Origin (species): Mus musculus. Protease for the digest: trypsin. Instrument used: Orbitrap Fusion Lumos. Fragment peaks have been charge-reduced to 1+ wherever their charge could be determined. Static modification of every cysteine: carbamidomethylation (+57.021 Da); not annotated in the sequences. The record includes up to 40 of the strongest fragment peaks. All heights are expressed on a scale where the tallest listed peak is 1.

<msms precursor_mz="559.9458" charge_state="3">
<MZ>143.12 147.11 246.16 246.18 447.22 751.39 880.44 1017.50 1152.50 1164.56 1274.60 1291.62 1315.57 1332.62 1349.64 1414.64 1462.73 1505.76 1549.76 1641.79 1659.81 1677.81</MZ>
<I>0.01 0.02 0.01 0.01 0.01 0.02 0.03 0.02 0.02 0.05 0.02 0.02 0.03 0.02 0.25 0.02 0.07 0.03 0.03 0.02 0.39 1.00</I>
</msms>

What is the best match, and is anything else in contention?
QSIGQFHEGDAYVVK
How sure: high

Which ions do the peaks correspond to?
147.11: y1
246.18: y2
751.39: y7
880.44: y8
1017.50: y9
1164.56: y10
1349.64: y12
1462.73: y13
1549.76: y14
1332.62: y12-NH3
1152.50: b11-H2O
1315.57: b12-H2O
1414.64: b13-H2O
1677.81: precursor

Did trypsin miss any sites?
No, none.

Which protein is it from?
Supervillin (Svil, Q8K4L3), residues 1726 to 1740.

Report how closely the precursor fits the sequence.
The error is -0.2 ppm, given a calculated m/z of 559.9459.

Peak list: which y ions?
y1, y2, y7, y8, y9, y10, y12, y13 and y14.